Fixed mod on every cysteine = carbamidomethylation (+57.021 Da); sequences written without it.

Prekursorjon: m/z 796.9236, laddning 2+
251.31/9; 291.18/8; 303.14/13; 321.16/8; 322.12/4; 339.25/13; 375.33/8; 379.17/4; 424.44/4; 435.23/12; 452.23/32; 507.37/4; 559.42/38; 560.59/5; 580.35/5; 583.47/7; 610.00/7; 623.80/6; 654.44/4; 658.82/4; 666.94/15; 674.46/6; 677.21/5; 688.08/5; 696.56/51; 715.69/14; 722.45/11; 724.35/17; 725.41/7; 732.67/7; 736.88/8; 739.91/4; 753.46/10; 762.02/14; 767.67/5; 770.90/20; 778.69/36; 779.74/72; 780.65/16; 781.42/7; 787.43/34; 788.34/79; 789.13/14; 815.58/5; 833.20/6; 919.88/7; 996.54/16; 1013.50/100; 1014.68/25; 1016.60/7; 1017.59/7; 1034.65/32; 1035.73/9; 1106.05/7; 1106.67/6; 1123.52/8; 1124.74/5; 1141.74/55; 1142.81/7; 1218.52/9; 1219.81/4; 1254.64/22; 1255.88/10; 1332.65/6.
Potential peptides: {"NSHIKPELDALNNK": "99%"}
Modified residues: none
Share of listed intensity explained: 61%
Bond coverage: 10 of 13
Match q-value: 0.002
Source protein: Mitochondrial inner membrane protein OXA1 (OXA1, P39952)
Protein positions: 157-170
Organism: Saccharomyces cerevisiae
Stretches of unproven order: P6-E7, A10-L11, N13-K14
Peak identities: 321.16 (b3-H2O+) | 339.25 (b3+) | 375.33 (y3+) | 424.44 (a4+) | 435.23 (b4-NH3+) | 452.23 (b4+) | 507.37 (y9++) | 559.42 (y5+) | 560.59 (y5+ isotope) | 580.35 (b5+) | 666.94 (b12++) | 674.46 (y6+) | 696.56 (y12++) | 739.91 (y13++) | 787.43 (y7+) | 788.34 (parent-H2O++) | 996.54 (y9-NH3+) | 1013.50 (y9+) | 1014.68 (y9+ isotope) | 1016.60 (b9-H2O+) | 1034.65 (b9+) | 1035.73 (b9+ isotope) | 1123.52 (y10-H2O+) | 1141.74 (y10+) | 1142.81 (y10+ isotope) | 1218.52 (b11+) | 1254.64 (y11+) | 1332.65 (b12+)

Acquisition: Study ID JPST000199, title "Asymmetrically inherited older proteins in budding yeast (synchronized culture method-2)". The material is from Saccharomyces cerevisiae. The study seeks yeast proteins whose older copies are preferentially retained by mother cells at division, which may contribute to replicative aging. Virgin G1 cells were grown through one synchronized cycle while newly synthesized proteins were labelled with stable-isotope amino acids; mother and daughter cells were then separated and their proteomes analysed in three datasets, each fractionated. The peptides result from digestion with trypsin. Mass spectrometer used: LTQ Orbitrap. MS2 resolution: low (0.5 m/z tolerance).